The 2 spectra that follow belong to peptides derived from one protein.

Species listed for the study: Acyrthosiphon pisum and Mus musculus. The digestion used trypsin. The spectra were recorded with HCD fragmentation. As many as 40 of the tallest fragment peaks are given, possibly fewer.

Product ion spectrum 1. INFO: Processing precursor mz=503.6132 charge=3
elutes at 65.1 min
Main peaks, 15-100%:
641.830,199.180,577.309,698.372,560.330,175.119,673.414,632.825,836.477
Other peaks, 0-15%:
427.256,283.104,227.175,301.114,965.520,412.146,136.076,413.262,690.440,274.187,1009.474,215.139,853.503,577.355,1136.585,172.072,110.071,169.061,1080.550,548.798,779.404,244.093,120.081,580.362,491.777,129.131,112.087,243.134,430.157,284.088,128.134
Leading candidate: LIEGNEYIFRVR
Match confidence: 0.99
Peak annotations:
641.830,y10²⁺
199.180,a2
577.309,y9²⁺
698.372,y11²⁺
560.330,y4-NH3
175.119,y1
673.414,y5-NH3
632.825,y10-H2O²⁺
836.477,y6-NH3
427.256,y6²⁺
283.104,int(EGN-H2O)
227.175,b2
301.114,int(EGN)
965.520,y7-NH3
136.076,imm(Y)
413.262,y3-NH3
690.440,y5
274.187,y2
215.139,int(IE-CO)
853.503,y6
577.355,y4
1136.585,y9-NH3
172.072,int(GN)
548.798,y8²⁺
244.093,int(NE)
120.081,imm(F)
491.777,y7²⁺
112.087,imm(R-NH3)
243.134,int(IE)
430.157,int(EGNE)

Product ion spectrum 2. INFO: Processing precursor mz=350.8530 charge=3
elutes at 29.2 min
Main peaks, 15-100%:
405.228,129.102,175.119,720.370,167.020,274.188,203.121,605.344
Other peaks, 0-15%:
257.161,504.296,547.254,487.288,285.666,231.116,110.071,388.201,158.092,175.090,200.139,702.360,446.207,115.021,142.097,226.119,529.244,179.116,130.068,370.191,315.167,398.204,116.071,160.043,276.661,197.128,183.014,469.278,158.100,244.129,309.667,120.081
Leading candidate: MAKDTVMVR
Match confidence: 0.99
Peak annotations:
405.228,y3
175.119,y1
720.370,y6
274.188,y2
203.121,int(VM-CO)
605.344,y5
257.161,y2-NH3
504.296,y4
547.254,b5
231.116,int(VM)
388.201,y3-NH3
158.092,y1-NH3
175.090,a2
200.139,int(AK)
702.360,y6-H2O
446.207,b4
529.244,b5-H2O
315.167,int(AKD)
244.129,int(KD)

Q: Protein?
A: Titin (Ttn, A2ASS6, Mus musculus).